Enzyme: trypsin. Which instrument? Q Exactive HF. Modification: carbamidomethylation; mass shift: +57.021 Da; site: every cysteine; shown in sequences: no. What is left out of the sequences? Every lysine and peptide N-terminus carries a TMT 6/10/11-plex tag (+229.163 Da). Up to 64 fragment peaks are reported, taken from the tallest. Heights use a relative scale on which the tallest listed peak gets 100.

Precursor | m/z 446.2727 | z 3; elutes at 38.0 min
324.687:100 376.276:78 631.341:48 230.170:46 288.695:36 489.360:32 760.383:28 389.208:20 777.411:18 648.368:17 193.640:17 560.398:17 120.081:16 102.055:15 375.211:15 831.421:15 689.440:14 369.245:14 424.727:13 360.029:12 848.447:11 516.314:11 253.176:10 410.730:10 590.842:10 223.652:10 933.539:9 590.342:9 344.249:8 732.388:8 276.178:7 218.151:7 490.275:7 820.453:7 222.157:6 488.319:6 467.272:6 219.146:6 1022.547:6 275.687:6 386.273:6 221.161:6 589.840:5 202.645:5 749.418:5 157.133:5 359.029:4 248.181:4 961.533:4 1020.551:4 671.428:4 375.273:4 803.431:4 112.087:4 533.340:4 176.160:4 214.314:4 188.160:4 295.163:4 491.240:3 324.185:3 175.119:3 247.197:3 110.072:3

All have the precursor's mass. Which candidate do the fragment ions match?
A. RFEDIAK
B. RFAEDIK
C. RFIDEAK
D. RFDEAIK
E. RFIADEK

Final answer: D, RFDEAIK. Matched b and y ions stand at 8 for A, 8 for B, 5 for C, 14 for D and 5 for E.

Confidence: 99%
Peak labels:
102.055  immonium E
112.087  immonium R-NH3
120.081  immonium F
193.640  b1(2+)
230.170  whole tag
324.687  b3(2+)
376.276  y1
386.273  b1
389.208  b4(2+)
424.727  b5(2+)
489.360  y2
516.314  b2-NH3
533.340  b2
560.398  y3
631.341  b3-NH3
648.368  b3
671.428  y4-H2O
689.440  y4
749.418  a4
760.383  b4-NH3
777.411  b4
820.453  a5
831.421  b5-NH3
848.447  b5
933.539  a6
961.533  b6